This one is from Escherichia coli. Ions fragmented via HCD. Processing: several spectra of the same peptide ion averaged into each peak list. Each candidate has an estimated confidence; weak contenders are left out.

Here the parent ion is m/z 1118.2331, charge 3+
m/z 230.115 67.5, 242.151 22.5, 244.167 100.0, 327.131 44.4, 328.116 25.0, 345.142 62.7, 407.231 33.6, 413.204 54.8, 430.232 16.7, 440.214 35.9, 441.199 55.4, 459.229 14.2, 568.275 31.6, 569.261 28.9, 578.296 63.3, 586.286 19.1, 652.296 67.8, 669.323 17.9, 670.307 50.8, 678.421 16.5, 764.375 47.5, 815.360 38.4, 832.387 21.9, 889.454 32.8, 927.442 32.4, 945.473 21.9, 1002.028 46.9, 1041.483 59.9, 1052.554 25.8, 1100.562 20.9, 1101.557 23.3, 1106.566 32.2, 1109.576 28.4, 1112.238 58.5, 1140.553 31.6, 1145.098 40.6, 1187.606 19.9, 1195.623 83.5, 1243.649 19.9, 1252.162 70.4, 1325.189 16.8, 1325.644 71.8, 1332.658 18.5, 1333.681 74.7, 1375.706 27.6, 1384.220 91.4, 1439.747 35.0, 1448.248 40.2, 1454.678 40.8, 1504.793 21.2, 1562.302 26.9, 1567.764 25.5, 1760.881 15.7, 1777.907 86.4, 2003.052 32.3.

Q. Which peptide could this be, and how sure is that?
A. QTDLQTYLTANTPKPLLEGQVNYWGNYPK
Confidence: high, 99%

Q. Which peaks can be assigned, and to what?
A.
b2	230.115
int(LQ)	242.151
y2	244.167
b3-H2O	327.131
b3-NH3	328.116
b3	345.142
y3	407.231
b4-H2O	440.214
b4-NH3	441.199
b5-H2O	568.275
b5-NH3	569.261
y5	578.296
b5	586.286
b6-H2O	669.323
b6-NH3	670.307
int(PKPLLE)	678.421
y6	764.375
b7-H2O	832.387
y15^2	889.454
y7	927.442
b8-H2O	945.473
y17^2	1002.028
y8	1041.483
y18^2	1052.554
y19-H2O^2	1100.562
y19^2	1109.576
precursor-H2O^3	1112.238
y9	1140.553
y20^2	1145.098
y21^2	1195.623
y22-NH3^2	1243.649
y22^2	1252.162
y23-NH3^2	1325.189
y11	1325.644
b12-H2O	1332.658
y23^2	1333.681
y24-NH3^2	1375.706
y24^2	1384.220
y25-NH3^2	1439.747
y25^2	1448.248
y12	1454.678
y26^2	1504.793
y27^2	1562.302
y13	1567.764
y15-NH3	1760.881
y15	1777.907
y17	2003.052

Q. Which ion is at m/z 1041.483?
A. Ion: y8. m/z: 1041.483. Corresponds to the last 8 residues (NYWGNYPK), charge 1+.